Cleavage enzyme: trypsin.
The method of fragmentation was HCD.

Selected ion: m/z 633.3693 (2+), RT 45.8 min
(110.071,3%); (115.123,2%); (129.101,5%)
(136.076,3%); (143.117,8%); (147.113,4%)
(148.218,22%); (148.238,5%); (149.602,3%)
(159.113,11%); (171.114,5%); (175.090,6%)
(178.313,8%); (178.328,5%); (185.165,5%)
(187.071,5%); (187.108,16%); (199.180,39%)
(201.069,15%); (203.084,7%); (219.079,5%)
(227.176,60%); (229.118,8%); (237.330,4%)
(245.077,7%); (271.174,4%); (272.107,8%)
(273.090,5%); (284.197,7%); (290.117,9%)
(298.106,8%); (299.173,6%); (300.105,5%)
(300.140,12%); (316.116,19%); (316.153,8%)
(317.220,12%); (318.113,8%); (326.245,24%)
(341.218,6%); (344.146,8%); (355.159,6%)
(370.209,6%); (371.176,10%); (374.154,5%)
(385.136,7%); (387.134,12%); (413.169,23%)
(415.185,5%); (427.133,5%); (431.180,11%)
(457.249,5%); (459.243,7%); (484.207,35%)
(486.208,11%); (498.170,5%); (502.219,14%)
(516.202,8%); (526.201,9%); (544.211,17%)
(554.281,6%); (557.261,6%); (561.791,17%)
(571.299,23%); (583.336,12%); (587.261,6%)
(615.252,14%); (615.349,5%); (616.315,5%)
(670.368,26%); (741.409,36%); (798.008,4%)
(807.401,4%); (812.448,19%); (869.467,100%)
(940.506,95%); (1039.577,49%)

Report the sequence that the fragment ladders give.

Taking the precursor at m/z 633.3693 with its charge of 2+, we get a neutral mass of 1264.724 Da.

Beginning at water plus a proton (19.018), read the y ions from the C-terminus:
y 457.249: +438.231 = an open gap
y 571.299: +114.050 = N
y 670.368: +99.069 = V
y 741.409: +71.041 = A
y 812.448: +71.039 = A
y 869.467: +57.019 = G
y 940.506: +71.039 = A
y 1039.577: +99.071 = V
Gap from the last y ion to MH+: 226.15 = maybe L/I + L/I

b ladder as read from the N-terminus, with a proton (1.007) as the base:
b2 227.176: +226.169 = maybe L/I + L/I
b3 326.245: +99.069 = V

From these steps alone: [gap 226.169]VAGAAVN[gap 438.231].

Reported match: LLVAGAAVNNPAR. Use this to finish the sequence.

226.169 = LL (calculated 226.168)
438.231 = NPAR (calculated 438.234)
Peptide mass: 1264.725 Da (calculated).

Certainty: 99%
Fragment ions: 171.114 -> int. VA | 199.180 -> a2 | 227.176 -> b2 | 284.197 -> int. LVA | 299.173 -> int. VAGA | 326.245 -> b3 | 457.249 -> y4 | 554.281 -> y5-NH3 | 571.299 -> y5 | 670.368 -> y6 | 741.409 -> y7 | 812.448 -> y8 | 869.467 -> y9 | 940.506 -> y10 | 1039.577 -> y11